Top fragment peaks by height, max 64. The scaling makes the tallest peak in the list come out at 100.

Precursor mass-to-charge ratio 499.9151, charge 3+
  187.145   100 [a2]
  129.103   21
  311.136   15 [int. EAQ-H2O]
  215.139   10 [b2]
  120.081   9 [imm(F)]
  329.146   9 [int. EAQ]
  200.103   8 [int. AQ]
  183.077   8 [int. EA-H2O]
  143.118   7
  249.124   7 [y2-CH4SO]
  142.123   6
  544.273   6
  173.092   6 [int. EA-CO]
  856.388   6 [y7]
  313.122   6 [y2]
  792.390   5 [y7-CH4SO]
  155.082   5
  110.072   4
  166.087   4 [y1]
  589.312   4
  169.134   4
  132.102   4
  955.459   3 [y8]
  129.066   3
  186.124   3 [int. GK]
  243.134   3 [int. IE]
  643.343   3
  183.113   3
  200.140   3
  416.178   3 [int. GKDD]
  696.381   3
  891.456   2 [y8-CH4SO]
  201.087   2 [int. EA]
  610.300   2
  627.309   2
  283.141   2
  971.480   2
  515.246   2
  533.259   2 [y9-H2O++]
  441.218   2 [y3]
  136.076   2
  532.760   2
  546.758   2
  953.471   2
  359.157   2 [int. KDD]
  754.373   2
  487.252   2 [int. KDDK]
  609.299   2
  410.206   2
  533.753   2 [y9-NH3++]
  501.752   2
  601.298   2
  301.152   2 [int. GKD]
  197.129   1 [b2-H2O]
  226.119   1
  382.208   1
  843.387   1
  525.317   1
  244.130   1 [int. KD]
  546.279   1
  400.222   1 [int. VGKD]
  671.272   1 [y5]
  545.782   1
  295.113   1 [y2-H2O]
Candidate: TIEAQVGKDDKM(ox)F - confident, 99%
Modified residues: oxidation on M12 | Molecular formula: C64H104N16O23S | Theoretical neutral mass: 1496.7181 Da | Precursor error: +3.6 ppm | Explained intensity: 67% | Backbone bonds with an ion: 7 of 12 | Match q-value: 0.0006 | Source protein: Large ribosomal subunit protein bL9 (rplI, A0A0K2G6G8) | Location: 78-90 | Protein's organism: Nitrospira moscoviensis

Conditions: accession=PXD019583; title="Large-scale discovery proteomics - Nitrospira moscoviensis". Sample source (organism): Nitrospira moscoviensis. Recorded for this sample: strain: M-1; genome: NZ_CP011801.1; material: cells; medium: NOB mineral salts medium with nitrite; setting: membrane bioreactor, steady state; extract: membrane protein fraction (DDM solubilised). Proteins were subjected to digestion with chymotrypsin. For these measurements the instrument was Q Exactive.